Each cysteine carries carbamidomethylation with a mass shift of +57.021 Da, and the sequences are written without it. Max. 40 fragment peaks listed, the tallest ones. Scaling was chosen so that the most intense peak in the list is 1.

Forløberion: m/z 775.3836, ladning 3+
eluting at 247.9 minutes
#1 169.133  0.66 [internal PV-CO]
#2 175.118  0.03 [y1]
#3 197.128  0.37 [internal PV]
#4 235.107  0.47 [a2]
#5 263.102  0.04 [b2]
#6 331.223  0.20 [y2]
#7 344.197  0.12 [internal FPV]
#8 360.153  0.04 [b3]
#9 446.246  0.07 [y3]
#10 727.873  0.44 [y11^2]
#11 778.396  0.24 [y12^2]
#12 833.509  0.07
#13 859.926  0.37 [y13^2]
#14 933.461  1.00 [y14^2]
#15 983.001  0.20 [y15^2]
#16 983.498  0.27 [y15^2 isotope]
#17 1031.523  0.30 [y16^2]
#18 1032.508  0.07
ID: DFPVFYTPYIYFPIDDRR - almost certain
Mods: none
Chemical formula: C114H154N24O29
Intensity explained: 97%
Cleavages seen: 9 of 17
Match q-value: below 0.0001
Measured neutral mass: 2323.129 Da
Residues whose order the peaks leave open: D1-F2, P8-D15

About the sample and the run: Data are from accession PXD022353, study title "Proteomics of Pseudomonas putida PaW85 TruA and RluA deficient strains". Sample from Pseudomonas putida KT2440. Sample conditions: strain: PaW85 (KT2440 isogenic); material: whole cells; genotype: wild type; medium: M9 glucose + casamino acids; time: mid-log phase. Proteins were cut into peptides with trypsin. Measurements were performed with LTQ Orbitrap XL as the instrument.